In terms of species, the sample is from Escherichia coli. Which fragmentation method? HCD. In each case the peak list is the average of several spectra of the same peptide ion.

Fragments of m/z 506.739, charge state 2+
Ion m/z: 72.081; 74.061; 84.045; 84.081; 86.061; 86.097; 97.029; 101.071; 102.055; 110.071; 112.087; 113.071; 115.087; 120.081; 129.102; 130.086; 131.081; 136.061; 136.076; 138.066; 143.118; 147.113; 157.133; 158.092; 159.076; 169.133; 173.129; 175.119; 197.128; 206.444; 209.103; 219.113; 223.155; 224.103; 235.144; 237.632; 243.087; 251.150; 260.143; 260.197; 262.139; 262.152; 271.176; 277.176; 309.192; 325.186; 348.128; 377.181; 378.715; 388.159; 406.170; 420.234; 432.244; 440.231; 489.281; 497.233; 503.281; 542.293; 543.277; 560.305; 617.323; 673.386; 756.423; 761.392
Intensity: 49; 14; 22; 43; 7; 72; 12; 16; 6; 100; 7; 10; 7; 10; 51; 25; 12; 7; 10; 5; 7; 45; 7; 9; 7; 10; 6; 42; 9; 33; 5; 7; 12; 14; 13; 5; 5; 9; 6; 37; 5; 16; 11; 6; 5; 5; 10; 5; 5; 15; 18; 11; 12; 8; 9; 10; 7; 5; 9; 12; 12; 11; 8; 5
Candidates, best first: {"GTT(ph)LQGDLK": "98%"}
PTMs: phosphorylation on T3; Explained intensity: 41%; Bond coverage: 6 of 8; From protein: Superoxide dismutase [Mn] (sodA, P00448); Location: 92-100
Identified fragments:
147.113 → y1
260.197 → y2
432.244 → y4
560.305 → y5
673.386 → y6
159.076 → b2
129.102 → y1-H2O
130.086 → y1-NH3
542.293 → y5-H2O
543.277 → y5-NH3
756.423 → y7-H3PO4
378.715 → y7-H3PO4²⁺
131.081 → a2
74.061 → imm. T
84.045 → imm. Q-NH3
84.081 → imm. K-NH3
86.097 → imm. L/I
101.071 → imm. Q